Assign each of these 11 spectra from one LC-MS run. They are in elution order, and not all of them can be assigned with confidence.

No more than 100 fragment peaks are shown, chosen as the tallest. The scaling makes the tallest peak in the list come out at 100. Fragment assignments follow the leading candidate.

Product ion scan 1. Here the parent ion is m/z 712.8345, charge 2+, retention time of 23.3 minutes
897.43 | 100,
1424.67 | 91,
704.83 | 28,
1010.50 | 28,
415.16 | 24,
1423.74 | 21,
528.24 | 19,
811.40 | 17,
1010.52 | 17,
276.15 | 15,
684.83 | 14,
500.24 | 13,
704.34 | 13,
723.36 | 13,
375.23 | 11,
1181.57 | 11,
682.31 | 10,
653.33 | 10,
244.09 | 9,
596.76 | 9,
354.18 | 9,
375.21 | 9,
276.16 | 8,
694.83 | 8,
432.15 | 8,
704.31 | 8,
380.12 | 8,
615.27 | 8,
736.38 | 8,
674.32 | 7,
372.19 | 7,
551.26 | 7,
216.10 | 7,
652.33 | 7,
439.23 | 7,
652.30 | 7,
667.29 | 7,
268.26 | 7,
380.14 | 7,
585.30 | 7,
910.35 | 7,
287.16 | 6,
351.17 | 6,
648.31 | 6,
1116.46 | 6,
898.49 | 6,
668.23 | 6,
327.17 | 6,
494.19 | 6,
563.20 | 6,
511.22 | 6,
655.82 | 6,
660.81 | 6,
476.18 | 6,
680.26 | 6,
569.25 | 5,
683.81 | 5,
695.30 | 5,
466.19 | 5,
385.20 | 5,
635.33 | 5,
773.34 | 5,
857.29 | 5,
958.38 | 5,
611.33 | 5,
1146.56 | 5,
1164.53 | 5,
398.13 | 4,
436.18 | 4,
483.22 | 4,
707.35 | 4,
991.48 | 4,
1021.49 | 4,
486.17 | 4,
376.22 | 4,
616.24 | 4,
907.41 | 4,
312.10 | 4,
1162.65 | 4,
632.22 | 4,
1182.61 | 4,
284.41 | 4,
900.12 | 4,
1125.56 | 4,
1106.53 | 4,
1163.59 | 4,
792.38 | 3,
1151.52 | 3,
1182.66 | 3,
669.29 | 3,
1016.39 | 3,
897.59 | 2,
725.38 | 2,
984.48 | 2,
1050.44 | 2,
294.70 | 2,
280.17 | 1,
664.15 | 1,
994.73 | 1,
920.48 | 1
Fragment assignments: 276.16 [y2 +EK], 375.23 [y3 +V], 652.33 [y5 +NY], 723.36 [y6 +A], 897.43 [y8 +SS], 1010.52 [y9 +L], 1181.57 [y11 +GN], 655.82 [y12^2+ +E], 244.09 [b2 +NE], 415.16 [b4 +GN], 528.24 [b5 +L], 615.27 [b6 +S], 773.34 [b8 +SA], 1050.44 [b10 +NY], 792.38 [y7-18], 1106.53 [y10-18], 1163.59 [y11-18], 398.13 [b4-17], 511.22 [b5-17], 216.10 [a2], 500.24 [a5], 1424.67 [precursor], 372.19 [int(GNLS)], 436.18 [int(SANY)]
Assignment: NEGNLSSANYVEK, 0.99
Calculated mass: 1423.6579 Da; Species: Flavobacterium johnsoniae; Measured neutral mass: 1423.654 Da; Specificity: one end was not made by the enzyme; Order taken from the database: G3-N4, N9-Y10, E12-K13

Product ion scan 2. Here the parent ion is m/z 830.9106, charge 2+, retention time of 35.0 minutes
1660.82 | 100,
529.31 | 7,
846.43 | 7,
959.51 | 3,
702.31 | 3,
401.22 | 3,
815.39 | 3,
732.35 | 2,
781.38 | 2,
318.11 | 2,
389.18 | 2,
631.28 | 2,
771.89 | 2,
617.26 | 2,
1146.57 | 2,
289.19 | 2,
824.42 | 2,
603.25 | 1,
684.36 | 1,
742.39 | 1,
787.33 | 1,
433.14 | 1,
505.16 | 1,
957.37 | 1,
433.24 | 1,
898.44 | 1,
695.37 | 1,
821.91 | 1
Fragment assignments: 401.22 [y3 +PER], 529.31 [y4 +K], 846.43 [y7 +TTD], 959.51 [y8 +I], 781.38 [y14^2+], 631.28 [b6], 702.31 [b7 +A], 815.39 [b8 +I], 898.44 [b9-18], 821.91 [precursor-18^2+], 1660.82 [precursor], 318.11 [int(N[Ammonia-loss]GY)], 433.14 [int(N[Ammonia-loss]GYD)]
Assignment: VVN[Ammonia-loss]GYDAITTDKPER, 0.35; other, 0.65
Measured neutral mass: 1659.807 Da

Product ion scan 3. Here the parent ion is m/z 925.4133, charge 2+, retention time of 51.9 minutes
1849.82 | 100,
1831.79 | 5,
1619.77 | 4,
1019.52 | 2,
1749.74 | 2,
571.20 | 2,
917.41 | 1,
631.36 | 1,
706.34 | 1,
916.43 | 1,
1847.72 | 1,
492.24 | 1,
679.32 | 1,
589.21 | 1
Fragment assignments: 631.36 [y5], 1019.52 [y9], 1619.77 [y15], 589.21 [b6], 571.20 [b6-18], 1849.82 [precursor]
Assignment: DDAGTENQDTTAHSFLK, 0.90
Calculated mass: 1848.8126 Da; Species: Flavobacterium johnsoniae; Measured neutral mass: 1848.812 Da; Specificity: one end was not made by the enzyme; Order taken from the database: A3-E6, N7-Q8, D9-A12, H13-K17

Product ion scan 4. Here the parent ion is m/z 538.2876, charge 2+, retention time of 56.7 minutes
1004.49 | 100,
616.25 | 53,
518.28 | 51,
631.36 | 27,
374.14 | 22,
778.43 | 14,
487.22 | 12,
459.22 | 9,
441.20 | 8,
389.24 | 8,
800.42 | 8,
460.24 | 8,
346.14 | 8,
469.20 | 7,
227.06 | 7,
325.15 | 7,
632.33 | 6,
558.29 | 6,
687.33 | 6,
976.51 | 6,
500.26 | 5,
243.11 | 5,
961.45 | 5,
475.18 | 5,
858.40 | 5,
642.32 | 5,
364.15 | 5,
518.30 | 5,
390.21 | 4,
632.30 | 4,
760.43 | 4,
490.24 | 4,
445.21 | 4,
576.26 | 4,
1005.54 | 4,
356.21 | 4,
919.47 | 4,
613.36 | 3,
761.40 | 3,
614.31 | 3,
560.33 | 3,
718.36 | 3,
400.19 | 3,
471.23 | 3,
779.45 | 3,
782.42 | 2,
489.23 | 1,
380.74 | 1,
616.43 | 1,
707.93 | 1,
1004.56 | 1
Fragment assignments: 389.24 [y3 +LEK], 518.28 [y4 +E], 631.36 [y5 +I], 778.43 [y6 +F], 976.51 [y8 +T[Dehydrated]D], 445.21 [b4], 558.29 [b5 +I], 687.33 [b6 +E], 800.42 [b7 +L], 500.26 [y4-18], 613.36 [y5-18], 760.43 [y6-18], 761.40 [y6-17], 782.42 [b7-18], 346.14 [int(T[Dehydrated]DF)], 459.22 [int(T[Dehydrated]DFI)]
Assignment: VT[Dehydrated]DFIELEK, 0.55; VTD[Dehydrated]FIELEK, 0.30
Species: Flavobacterium johnsoniae; Measured neutral mass: 1074.561 Da

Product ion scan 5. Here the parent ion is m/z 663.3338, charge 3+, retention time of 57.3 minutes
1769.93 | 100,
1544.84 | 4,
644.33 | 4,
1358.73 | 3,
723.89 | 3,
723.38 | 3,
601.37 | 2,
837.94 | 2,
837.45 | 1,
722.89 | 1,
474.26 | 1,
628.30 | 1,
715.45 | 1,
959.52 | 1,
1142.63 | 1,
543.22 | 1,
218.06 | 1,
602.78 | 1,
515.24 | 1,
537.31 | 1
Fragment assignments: 474.26 [y4], 715.45 [y6 +LK], 959.52 [y8 +ED], 1358.73 [y12], 723.38 [y13^2+ +S], 1544.84 [y14 +V], 837.45 [y15^2+ +E], 218.06 [b2 +GC[Carbamidomethyl]], 543.22 [b5 +PEV]
Assignment: GC[Carbamidomethyl]PEVSSQALEDLKVQ[Deamidated]AR, 0.60; GC[Carbamidomethyl]PEVSSQALEDLKVQAR via the M+1 peak, 0.15; GC[Carbamidomethyl]PEVSSQ[Deamidated]ALEDLKVQAR, 0.05; other, 0.20
Species: Flavobacterium johnsoniae; Measured neutral mass: 1986.980 Da

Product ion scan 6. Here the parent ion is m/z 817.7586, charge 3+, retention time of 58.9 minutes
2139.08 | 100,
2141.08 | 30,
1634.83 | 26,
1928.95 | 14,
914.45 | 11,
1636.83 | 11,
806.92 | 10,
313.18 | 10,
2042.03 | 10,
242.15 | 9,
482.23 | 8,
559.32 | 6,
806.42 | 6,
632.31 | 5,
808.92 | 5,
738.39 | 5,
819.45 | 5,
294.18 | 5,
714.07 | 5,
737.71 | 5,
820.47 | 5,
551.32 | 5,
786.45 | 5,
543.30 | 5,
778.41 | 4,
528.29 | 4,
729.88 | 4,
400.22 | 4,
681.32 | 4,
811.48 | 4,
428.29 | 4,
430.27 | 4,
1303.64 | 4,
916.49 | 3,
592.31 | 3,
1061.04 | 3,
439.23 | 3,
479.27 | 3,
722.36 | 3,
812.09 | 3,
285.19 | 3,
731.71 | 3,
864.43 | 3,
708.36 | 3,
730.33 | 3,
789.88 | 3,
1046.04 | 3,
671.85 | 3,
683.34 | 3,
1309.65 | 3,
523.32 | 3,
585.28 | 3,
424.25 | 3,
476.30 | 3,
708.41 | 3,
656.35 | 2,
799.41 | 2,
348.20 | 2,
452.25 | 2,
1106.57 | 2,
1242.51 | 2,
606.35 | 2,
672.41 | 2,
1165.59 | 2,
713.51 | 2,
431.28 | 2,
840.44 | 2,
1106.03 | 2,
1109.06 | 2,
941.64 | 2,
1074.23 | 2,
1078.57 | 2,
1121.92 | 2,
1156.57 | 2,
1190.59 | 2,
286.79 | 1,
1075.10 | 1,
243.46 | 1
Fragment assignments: 543.30 [y4], 528.29 [y9^2+], 592.31 [y11^2+ +AG], 806.42 [y16^2+], 914.45 [y18^2+ +TD], 1928.95 [y19 +T], 2042.03 [y20 +L], 2139.08 [y21 +P], 1190.59 [y24^2+ +GIA], 242.15 [b3 +AGI], 313.18 [b4 +A], 523.32 [b6 +PL], 840.44 [b9 +TTD], 1165.59 [y11-18], 1061.04 [y21-18^2+], 606.35 [b7-18], 285.19 [a4], 812.09 [precursor-17^3+], 806.92 [y16^2+ iso1]
Assignment: AGIAPLTTDGVNASAGGVQIN[Deamidated]DPRR, 0.50; AGIAPLTTDGVNASAGGVQ[Deamidated]INDPRR, 0.25; AGIAPLTTDGVN[Deamidated]ASAGGVQINDPRR, 0.10; other, 0.15
Species: Flavobacterium johnsoniae; Measured neutral mass: 2450.254 Da

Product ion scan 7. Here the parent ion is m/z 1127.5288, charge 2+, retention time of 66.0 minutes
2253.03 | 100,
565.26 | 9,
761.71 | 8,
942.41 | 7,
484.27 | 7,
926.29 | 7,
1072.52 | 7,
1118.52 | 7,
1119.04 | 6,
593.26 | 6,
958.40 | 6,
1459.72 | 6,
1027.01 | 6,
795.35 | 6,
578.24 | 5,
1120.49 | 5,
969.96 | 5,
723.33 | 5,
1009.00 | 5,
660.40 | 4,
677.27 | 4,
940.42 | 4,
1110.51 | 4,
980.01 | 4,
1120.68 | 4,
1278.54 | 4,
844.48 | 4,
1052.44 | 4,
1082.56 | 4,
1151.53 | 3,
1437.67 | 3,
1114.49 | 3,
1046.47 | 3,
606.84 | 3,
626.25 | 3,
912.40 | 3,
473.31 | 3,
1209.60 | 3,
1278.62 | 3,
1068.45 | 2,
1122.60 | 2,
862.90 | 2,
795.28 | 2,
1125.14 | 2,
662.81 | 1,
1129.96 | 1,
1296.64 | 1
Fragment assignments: 473.31 [y4], 844.48 [y8], 1122.60 [y10 +YD], 1209.60 [y11 +S], 1296.64 [y12 +S], 1459.72 [y13 +Y], 969.96 [y17^2+], 593.26 [b5], 795.35 [b7 +TT], 958.40 [b8 +Y], 1278.62 [y12-18], 677.27 [b6-17], 1114.49 [b10-18], 1278.54 [b11-17], 565.26 [a5], 1118.52 [precursor-18^2+]
Assignment: N[Deamidated]SLNYTTYSSYDGQSVVNIK, 0.55; NSLN[Deamidated]YTTYSSYDGQSVVNIK, 0.30; other, 0.15
Species: Flavobacterium johnsoniae; Measured neutral mass: 2253.043 Da

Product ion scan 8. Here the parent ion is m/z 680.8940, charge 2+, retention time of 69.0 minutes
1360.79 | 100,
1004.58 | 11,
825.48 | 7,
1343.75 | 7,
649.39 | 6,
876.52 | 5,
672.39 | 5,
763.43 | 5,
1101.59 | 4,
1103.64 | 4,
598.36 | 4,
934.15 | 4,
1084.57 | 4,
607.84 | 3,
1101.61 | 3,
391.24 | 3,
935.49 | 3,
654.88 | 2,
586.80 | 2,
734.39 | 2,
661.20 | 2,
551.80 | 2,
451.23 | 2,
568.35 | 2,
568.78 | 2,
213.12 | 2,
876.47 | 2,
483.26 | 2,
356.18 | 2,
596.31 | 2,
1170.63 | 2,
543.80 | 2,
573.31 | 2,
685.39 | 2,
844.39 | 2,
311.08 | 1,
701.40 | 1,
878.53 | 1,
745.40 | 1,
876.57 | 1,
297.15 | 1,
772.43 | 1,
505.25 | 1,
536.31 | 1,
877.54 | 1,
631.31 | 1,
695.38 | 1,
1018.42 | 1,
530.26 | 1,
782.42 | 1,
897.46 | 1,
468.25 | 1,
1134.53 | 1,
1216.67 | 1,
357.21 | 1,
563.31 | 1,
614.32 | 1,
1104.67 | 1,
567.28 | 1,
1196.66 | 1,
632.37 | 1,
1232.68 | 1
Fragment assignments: 536.31 [y4], 649.39 [y5 +I], 763.43 [y6 +N], 876.52 [y7 +I], 1004.58 [y8 +Q], 1103.64 [y9 +V], 1232.68 [y10 +E], 357.21 [b3 +KEV], 598.36 [b5 +QI], 825.48 [b7 +NI], 1101.59 [b9 +FE], 607.84 [b10^2+ +I], 632.37 [y5-17], 468.25 [b4-17], 695.38 [b6-17], 1084.57 [b9-17], 1196.66 [b10-18], 672.39 [precursor-17^2+], 1360.79 [precursor]
Assignment: KEVQINIFEIK, 0.99
Calculated mass: 1359.7762 Da; Species: Flavobacterium johnsoniae; Measured neutral mass: 1359.773 Da; Specificity: one end was not made by the enzyme; Order taken from the database: F8-E9

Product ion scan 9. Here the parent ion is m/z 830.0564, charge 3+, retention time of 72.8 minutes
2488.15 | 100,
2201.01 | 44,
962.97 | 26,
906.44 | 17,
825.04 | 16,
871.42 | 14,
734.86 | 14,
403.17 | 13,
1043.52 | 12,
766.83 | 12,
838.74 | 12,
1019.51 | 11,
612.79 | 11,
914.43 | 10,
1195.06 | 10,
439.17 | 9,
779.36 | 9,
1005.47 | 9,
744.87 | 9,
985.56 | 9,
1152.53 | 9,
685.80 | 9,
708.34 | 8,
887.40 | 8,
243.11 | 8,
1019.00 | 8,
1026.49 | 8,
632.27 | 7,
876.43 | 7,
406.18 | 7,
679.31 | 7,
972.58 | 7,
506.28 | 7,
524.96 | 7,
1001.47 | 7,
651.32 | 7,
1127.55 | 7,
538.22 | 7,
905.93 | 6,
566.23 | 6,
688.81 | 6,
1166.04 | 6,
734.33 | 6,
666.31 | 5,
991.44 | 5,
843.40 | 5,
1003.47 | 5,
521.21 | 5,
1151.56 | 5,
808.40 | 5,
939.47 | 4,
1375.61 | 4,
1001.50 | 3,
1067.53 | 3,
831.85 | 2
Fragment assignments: 914.43 [y7], 1001.47 [y8 +S], 1166.04 [y19^2+], 403.17 [b4], 566.23 [b5 +Y], 679.31 [b6 +L], 906.44 [b8 +IN]
Assignment: VGMDYLINDHNTLSFYTNQNK via the M+1 peak, 0.60; VGMDYLINDHN[Deamidated]TLSFYTNQNK, 0.10; other, 0.30
Measured neutral mass: 2487.147 Da (M+1 peak)

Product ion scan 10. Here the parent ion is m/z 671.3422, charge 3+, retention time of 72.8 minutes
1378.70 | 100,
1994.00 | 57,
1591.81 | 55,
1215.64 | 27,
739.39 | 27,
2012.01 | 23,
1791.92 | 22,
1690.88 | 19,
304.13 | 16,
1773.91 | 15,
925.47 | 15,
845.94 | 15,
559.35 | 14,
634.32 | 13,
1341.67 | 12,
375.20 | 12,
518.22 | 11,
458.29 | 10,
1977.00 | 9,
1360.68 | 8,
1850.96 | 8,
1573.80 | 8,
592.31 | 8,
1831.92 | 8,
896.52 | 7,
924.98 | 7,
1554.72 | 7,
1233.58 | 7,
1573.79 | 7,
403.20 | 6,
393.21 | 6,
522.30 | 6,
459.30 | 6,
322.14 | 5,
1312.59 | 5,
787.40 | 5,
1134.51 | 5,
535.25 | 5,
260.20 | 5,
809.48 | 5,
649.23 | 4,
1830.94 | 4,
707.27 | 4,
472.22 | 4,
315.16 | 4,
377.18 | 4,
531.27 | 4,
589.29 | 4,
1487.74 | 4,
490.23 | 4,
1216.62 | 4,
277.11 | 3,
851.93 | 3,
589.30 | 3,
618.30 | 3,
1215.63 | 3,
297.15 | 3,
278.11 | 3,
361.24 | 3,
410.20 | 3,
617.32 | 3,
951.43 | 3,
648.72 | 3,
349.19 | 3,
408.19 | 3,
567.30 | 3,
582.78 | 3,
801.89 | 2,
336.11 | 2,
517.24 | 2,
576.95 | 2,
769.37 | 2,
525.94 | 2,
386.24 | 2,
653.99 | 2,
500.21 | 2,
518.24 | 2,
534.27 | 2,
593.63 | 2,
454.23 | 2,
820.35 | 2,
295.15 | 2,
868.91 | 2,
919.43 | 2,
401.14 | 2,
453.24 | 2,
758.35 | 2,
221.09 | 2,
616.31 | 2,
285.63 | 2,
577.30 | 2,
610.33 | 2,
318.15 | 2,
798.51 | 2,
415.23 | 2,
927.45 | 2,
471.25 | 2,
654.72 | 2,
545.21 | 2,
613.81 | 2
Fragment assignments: 260.20 [y2 +IK], 361.24 [y3 +T], 458.29 [y4 +P], 559.35 [y5 +T], 809.48 [y7 +HL], 896.52 [y8 +S], 522.30 [y9^2+ +F], 1215.63 [y11 +GD], 1378.70 [y12 +Y], 739.39 [y13^2+ +V], 1591.81 [y14 +N], 1690.88 [y15 +V], 845.94 [y15^2+], 1791.92 [y16 +T], 924.98 [y17^2+ +G], 322.14 [b3 +YGT], 535.25 [b5 +VN], 634.32 [b6 +V], 1554.72 [b14], 1360.68 [y12-18], 1573.80 [y14-18], 787.40 [y14-18^2+], 1773.91 [y16-18], 1830.94 [y17-18], 1831.92 [y17-17], 304.13 [b3-18], 403.20 [b4-18], 517.24 [b5-18], 518.22 [b5-17], 616.31 [b6-18], 951.43 [b9-18], 769.37 [b14-17^2+], 2012.01 [precursor], 315.16 [int(TVN)], 377.18 [int(NVY)]
Assignment: YGTVNVYGDFSHLTPTIK, 0.99
Calculated mass: 2011.0051 Da; Species: Flavobacterium johnsoniae; Measured neutral mass: 2011.005 Da; Specificity: one end was not made by the enzyme; Order taken from the database: G8-D9, H12-L13, I17-K18

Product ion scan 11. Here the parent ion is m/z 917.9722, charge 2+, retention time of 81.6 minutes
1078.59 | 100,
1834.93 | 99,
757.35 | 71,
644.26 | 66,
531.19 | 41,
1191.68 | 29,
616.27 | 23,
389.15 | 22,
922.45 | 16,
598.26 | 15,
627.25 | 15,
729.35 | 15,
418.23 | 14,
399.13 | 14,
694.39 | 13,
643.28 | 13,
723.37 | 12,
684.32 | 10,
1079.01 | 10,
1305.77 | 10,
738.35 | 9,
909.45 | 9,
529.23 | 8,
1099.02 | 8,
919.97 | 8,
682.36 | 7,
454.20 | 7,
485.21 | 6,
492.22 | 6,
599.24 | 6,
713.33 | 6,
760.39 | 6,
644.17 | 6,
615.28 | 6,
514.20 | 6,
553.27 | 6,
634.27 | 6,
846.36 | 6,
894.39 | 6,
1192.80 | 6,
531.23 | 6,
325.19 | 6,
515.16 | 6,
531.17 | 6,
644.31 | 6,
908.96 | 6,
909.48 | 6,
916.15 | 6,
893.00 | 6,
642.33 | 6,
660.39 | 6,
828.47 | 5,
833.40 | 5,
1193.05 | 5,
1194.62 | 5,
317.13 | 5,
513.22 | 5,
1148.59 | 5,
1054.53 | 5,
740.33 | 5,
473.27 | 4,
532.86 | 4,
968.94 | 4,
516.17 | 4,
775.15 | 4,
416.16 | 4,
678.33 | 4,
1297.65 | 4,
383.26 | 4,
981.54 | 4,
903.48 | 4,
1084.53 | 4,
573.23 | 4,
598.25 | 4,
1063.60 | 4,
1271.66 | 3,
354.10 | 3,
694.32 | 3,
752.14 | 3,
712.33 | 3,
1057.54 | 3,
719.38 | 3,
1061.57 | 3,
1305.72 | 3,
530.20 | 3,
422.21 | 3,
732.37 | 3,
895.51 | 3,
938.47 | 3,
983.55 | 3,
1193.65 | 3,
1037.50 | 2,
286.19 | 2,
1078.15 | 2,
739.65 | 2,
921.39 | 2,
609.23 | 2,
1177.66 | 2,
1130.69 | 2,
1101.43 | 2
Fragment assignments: 418.23 [y4], 694.39 [y6 +YI], 981.54 [y9 +SLS], 1078.59 [y10 +P], 1191.68 [y11 +L], 416.16 [b3 +DNW], 531.19 [b4 +N[Deamidated]], 644.26 [b5 +I], 757.35 [b6 +L], 1054.53 [b9 +PSL], 1061.57 [y10-17], 399.13 [b3-17], 627.25 [b5-17], 740.33 [b6-17], 1037.50 [b9-17], 616.27 [a5], 908.96 [precursor-18^2+], 909.45 [precursor-17^2+], 1834.93 [precursor]
Assignment: DNWN[Deamidated]ILPSLSYIGVSR, 0.70; DN[Deamidated]WNILPSLSYIGVSR, 0.25
Measured neutral mass: 1833.930 Da

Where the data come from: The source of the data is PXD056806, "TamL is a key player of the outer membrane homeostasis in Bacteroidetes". The origin of the sample is Flavobacterium johnsoniae. Experimental condition: medium: CYE medium. Digested with trypsin. Instrument for these spectra: timsTOF Pro.